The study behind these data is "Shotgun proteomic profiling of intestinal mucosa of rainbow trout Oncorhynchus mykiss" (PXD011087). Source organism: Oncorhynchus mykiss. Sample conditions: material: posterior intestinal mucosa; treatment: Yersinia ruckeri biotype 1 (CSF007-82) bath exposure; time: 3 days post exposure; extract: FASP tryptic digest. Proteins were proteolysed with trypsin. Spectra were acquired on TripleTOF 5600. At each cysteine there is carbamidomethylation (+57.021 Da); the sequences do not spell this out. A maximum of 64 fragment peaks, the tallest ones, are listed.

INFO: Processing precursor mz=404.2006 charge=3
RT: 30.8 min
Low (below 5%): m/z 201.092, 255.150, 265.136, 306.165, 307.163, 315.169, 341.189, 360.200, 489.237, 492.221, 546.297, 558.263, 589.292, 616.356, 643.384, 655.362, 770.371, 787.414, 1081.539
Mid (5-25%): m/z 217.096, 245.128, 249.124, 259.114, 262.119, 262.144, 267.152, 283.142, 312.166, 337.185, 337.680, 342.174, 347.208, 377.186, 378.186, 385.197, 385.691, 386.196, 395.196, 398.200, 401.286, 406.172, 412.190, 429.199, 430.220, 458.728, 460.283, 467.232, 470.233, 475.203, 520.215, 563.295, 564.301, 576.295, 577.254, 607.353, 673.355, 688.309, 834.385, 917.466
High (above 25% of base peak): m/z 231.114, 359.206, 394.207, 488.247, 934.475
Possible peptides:
1) EFFNGKEPSR | 0.99
Molecular formula: C54H79N15O17
Calculated monoisotopic mass: 1209.5778 Da
Precursor error: +1.8 ppm
Share of listed intensity explained: 57%
Backbone bonds with an ion: 6 of 9
Observed mass: 1209.580 Da
Residues the ladder does not order: G5-K6, P8-R10
Interpreted peaks:
y3: 359.206
y8: 934.475
y7^2+: 394.207
y4: 488.247
y6^2+: 337.185
y6: 673.355
y4-H2O: 470.233
prec-H2O^3+: 398.200
int FN: 262.119
b3-H2O: 406.172
a2: 249.124
y7-NH3^2+: 385.691
b7-H2O: 834.385
y8^3+: 312.166
y7-H2O^2+: 385.197
y8-H2O^2+: 458.728
b4-H2O: 520.215
y2-NH3: 245.128
y3-NH3: 342.174
y3-H2O: 341.189
y6-H2O: 655.362
y7-NH3: 770.371
int GKE: 315.169
y7: 787.414
y9: 1081.539